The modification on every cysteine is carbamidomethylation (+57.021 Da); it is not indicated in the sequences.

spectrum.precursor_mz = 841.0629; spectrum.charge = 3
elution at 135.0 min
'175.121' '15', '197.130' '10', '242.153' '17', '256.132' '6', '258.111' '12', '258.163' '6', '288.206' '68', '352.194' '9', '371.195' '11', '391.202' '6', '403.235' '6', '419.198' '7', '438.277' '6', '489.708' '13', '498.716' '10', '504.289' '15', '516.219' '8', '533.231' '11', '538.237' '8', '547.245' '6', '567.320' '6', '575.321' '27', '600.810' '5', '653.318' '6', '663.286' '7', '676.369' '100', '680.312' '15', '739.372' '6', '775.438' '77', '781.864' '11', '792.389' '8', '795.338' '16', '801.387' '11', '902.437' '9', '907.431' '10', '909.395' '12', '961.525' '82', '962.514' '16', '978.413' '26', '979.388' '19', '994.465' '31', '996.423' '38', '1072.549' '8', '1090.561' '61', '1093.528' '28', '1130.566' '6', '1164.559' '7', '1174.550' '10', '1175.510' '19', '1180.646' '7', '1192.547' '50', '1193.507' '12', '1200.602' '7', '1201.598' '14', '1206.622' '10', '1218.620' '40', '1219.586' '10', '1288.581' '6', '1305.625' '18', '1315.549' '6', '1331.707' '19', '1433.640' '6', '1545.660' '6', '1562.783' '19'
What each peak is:
- 792.389: y7
- 907.431: y8
- 994.465: y9
- 1093.528: y10
- 1206.622: y11
- 1315.549: b12
Top hit: GGFSFSTLDCGWIVSDCTAEALK (confidence 60%); else none of these (confidence 40%)

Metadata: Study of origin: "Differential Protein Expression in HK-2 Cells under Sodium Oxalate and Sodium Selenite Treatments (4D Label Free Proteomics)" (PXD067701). In terms of species, the sample is from Homo sapiens. The protease here was trypsin. Mass spectrometer Q Exactive, fragmentation HCD.